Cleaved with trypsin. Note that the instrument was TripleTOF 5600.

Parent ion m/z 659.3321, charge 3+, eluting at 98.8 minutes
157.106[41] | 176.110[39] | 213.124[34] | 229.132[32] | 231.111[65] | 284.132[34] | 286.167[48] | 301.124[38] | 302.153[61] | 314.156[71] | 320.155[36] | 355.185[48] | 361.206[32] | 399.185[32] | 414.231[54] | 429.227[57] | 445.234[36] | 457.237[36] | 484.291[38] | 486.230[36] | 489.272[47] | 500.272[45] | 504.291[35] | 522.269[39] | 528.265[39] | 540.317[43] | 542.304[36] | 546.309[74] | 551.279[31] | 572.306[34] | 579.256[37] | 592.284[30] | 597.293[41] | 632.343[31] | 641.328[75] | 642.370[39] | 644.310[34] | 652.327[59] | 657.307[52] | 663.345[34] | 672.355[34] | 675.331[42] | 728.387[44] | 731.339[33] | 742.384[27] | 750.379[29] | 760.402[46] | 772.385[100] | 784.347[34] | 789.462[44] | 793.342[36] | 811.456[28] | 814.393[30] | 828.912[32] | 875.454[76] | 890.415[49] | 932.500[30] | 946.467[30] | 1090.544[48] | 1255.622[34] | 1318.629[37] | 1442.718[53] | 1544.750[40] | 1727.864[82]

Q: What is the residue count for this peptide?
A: It contains 19 residues.

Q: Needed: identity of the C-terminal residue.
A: Arginine, R.

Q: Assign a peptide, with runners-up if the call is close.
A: FTAITEGVNPADVDGTGRR, very strong, 99%

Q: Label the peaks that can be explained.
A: {"y5+": 546.309, "y7+": 760.402, "y9+": 946.467, "y10++": 522.269, "y14+": 1442.718, "y15++": 772.385, "y16++": 828.912, "y17+": 1727.864, "b3+": 320.155, "b6+": 663.345, "y6-NH3+": 644.310, "y7-H2O+": 742.384, "b2-H2O+": 231.111, "b3-H2O+": 302.153}

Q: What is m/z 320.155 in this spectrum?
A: That's b3+ at m/z 320.155, in other words the first 3 residues (FTA), charge 1+.

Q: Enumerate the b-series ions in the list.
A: b3 and b6.